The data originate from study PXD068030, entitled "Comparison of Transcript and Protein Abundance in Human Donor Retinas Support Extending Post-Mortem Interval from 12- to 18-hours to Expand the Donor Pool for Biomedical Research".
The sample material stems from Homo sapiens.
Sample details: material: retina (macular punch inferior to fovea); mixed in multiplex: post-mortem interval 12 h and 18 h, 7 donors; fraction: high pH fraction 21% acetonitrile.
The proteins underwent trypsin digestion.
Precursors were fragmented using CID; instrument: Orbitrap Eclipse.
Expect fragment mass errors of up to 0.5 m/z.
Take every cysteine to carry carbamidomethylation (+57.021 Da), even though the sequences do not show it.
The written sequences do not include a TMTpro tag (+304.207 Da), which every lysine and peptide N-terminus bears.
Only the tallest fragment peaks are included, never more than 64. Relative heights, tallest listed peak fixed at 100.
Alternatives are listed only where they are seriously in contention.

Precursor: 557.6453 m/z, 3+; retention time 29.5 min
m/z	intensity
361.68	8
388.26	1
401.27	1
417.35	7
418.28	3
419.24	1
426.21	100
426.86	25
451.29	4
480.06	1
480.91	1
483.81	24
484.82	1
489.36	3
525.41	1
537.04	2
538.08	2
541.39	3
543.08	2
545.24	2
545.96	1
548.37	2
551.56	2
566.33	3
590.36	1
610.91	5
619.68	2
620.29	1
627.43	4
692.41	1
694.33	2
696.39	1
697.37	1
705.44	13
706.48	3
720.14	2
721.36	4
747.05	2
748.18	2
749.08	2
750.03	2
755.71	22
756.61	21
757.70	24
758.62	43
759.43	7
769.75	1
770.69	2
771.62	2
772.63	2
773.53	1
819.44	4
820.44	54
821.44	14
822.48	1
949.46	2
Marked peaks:
426.21	y4++
820.44	b5
483.81	y5++
821.44	b5 iso1
705.44	b4
361.68	y3++
417.35	y4-H2O++
610.91	b8++
451.29	y1
627.43	y8++
566.33	y2
706.48	b4 iso1
489.36	b2
541.39	y6++
949.46	b6
Matches:
  IATDDERDK - firm
Mods: only the fixed ones | Chemical formula: C58[13C]14H121N15[15N]4O25 | Calculated monoisotopic mass: 1669.9132 Da | From protein: Sodium/potassium-transporting ATPase subunit beta-2 (ATP1B2, P14415) | Location: 268-276 | Taxon: Homo sapiens